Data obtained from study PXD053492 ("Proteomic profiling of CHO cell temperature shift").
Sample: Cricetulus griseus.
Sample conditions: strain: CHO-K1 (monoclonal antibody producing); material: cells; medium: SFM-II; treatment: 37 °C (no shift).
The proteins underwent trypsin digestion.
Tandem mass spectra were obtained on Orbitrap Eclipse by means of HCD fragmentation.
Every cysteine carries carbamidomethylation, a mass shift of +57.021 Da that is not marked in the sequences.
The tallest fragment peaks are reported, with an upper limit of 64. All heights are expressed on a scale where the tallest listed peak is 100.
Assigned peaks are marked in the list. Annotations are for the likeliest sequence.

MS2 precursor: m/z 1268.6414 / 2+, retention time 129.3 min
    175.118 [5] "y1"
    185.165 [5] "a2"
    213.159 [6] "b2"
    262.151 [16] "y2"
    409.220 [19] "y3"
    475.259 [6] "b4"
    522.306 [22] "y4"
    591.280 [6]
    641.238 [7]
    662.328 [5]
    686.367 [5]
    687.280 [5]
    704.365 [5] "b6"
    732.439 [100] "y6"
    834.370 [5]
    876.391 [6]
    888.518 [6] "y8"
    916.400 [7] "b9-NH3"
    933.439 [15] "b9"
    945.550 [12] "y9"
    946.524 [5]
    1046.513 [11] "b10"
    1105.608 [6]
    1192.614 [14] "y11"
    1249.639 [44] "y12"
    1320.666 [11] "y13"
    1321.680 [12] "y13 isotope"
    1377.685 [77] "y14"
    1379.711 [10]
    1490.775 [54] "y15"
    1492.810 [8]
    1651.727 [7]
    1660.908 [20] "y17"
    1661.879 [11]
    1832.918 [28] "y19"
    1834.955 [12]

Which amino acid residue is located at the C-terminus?
Arginine, symbol R.

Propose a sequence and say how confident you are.
IVFDTQGDGILGAGSCGGVPILFSR, probability 99%

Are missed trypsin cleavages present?
There are none.